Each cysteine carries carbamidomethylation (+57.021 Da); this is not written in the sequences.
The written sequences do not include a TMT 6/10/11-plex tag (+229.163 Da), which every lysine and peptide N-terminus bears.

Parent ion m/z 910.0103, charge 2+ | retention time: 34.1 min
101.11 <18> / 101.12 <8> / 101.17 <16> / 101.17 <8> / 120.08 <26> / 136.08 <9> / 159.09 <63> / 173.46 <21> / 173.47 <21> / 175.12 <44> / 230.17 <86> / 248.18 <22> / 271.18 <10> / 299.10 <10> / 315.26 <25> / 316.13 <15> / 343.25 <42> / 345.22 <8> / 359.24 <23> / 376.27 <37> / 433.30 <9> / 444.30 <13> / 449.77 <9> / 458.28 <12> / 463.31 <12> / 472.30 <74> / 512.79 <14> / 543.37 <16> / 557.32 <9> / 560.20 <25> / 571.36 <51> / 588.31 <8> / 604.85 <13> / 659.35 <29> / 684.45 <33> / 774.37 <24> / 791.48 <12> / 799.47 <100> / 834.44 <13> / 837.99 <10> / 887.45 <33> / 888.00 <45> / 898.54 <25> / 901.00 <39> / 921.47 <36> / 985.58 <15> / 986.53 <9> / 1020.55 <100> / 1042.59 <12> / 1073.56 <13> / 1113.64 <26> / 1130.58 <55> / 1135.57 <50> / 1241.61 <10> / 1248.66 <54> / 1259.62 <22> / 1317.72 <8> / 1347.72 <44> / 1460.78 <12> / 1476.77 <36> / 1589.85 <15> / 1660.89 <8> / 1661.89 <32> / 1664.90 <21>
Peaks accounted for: 120.08 = imm F; 175.12 = y1; 230.17 = whole tag; 271.18 = y2-NH3; 315.26 = a1; 343.25 = b1; 359.24 = y3; 444.30 = a2; 472.30 = b2; 543.37 = a3; 571.36 = b3; 684.45 = b4; 799.47 = b5; 834.44 = y8; 898.54 = b6; 901.00 = prec-H2O++; 921.47 = y9; 985.58 = b7; 1020.55 = y10; 1042.59 = b8; 1113.64 = b9; 1135.57 = y11; 1248.66 = y12; 1347.72 = y13; 1460.78 = b12; 1476.77 = y14
Proposed sequence: LEVLDVSGAFAEAIR
Est. probability: 0.99
PTMs: only the fixed ones; Elemental formula: C79[13C]4H136N19[15N]O25; Calculated mass: 1818.0090 Da; Precursor mass error: -1.6 ppm; Matched intensity: 58%; From protein: ribose-phosphate diphosphokinase (CTHT_0066300, G0SGH0); Protein positions: 369-383; Species: Chaetomium thermophilum; Observed mass: 1818.006 Da; Residues whose order the peaks leave open: F10-E12, A13-I14

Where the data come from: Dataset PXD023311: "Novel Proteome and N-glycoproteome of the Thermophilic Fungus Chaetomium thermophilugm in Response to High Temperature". The sample was obtained from Thermochaetoides thermophila. Recorded for this sample: strain: CGMCC 3.17990; material: mycelium; medium: CCM medium; time: 3 days growth; temperature: 30, 50 and 55 °C mixed in one TMT set; fraction: 7. Proteins were subjected to digestion with trypsin. Data were collected with HCD fragmentation on Q Exactive Plus.